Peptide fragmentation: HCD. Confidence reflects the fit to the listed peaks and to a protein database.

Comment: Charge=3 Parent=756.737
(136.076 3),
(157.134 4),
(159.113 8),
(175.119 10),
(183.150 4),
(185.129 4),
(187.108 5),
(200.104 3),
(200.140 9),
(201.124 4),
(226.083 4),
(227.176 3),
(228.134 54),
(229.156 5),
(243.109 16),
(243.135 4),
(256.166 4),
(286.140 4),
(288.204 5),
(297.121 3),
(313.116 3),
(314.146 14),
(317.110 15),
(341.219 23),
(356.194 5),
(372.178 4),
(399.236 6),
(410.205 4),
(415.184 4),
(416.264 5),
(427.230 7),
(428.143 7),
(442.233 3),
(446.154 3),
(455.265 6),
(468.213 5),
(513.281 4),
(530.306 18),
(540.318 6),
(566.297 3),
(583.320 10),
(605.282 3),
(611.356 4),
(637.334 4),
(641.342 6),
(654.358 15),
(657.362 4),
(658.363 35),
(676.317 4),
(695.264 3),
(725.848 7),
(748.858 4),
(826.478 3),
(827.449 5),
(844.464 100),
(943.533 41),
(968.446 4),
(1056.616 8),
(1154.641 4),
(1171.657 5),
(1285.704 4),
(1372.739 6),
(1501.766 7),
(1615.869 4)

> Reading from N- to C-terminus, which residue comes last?
Arginine [R].

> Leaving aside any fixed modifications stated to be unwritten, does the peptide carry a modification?
Affirmative: carbamylation on the N-terminus.

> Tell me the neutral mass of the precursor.
2267.189 Da; that is (m/z − 1.00728) times 3.

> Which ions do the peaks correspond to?
157.134 [int. AL-CO] | 159.113 [int. VS-CO] | 175.119 [y1] | 185.129 [int. AL] | 187.108 [int. VS] | 200.104 [int. QA] | 200.140 [a2] | 227.176 [int. LL] | 228.134 [b2] | 243.109 [int. NQ] | 243.135 [int. LE] | 288.204 [y2] | 314.146 [int. NQA] | 317.110 [int. SND] | 341.219 [b3] | 356.194 [int. LNQ] | 399.236 [y3-NH3] | 416.264 [y3] | 427.230 [int. LNQA] | 442.233 [int. QALE] | 446.154 [int. ESND] | 455.265 [b4] | 513.281 [y4-NH3] | 530.306 [y4] | 566.297 [b5-NH3] | 583.320 [b5] | 637.334 [b6-NH3] | 641.342 [y5-NH3] | 654.358 [b6] | 658.363 [y5] | 844.464 [y7] | 943.533 [y8] | 1056.616 [y9] | 1171.657 [y10] | 1501.766 [y13]

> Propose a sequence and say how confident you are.
[+43.0058]-ALLNQALESNDLVSVQNQLR
Confidence: 0.99

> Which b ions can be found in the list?
b2, b3, b4, b5 and b6.